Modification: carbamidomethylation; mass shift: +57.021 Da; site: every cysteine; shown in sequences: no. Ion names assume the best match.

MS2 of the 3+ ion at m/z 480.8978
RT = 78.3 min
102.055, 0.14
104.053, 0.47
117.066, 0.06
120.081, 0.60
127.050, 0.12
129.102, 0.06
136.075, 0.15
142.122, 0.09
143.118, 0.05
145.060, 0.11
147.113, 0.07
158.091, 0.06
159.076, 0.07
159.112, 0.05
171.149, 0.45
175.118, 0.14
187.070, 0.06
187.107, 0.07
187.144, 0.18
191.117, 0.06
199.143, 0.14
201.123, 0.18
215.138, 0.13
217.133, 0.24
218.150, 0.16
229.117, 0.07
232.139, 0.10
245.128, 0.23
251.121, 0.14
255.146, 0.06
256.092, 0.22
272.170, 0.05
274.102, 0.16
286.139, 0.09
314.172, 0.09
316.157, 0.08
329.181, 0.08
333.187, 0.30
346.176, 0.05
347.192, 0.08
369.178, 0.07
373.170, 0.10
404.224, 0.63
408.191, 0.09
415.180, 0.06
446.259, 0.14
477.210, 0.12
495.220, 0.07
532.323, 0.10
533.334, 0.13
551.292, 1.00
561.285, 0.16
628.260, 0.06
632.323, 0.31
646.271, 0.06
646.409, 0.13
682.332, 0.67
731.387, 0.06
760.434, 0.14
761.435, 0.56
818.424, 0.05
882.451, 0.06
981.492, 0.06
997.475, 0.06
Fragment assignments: [(102.055, "imm. E"), (104.053, "imm. M"), (117.066, "a2"), (120.081, "imm. F"), (127.050, "b2-H2O"), (145.060, "b2"), (158.091, "y1-NH3"), (159.076, "internal TG"), (175.118, "y1"), (187.070, "internal AD"), (201.123, "internal SI"), (229.117, "internal EV"), (232.139, "y2"), (256.092, "b3-H2O"), (274.102, "b3"), (286.139, "internal VAD"), (316.157, "y3-NH3"), (333.187, "y3"), (373.170, "b4"), (404.224, "y4"), (415.180, "internal EVAD"), (551.292, "y5"), (628.260, "b7-H2O"), (646.271, "b7"), (682.332, "y6"), (882.451, "y8"), (997.475, "y9")]
Proposed peptides:
1. GSEVADSIMFATGR (confidence 0.99)
Mods: none
Calculated monoisotopic mass: 1439.6715 Da
Mass error: +0.1 ppm
Backbone bonds with an ion: 12 of 13
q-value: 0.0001
Order not fixed by the main ion series: G1-S2

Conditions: The sample was obtained from Marchantia polymorpha. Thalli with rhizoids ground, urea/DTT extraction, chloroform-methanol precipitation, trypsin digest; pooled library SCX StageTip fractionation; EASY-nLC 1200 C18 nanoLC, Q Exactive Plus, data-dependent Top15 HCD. Experimental condition: run type: fraction series; material: thallus with rhizoids; pooled conditions: Tak-1, Tak-2, Mpfer-1, Mpmri-1; extract: strong cation exchange fractionation; fraction: SCX fraction 6. The peptides come from proteins digested with trypsin. Spectra from Q Exactive Plus, fragmentation method HCD.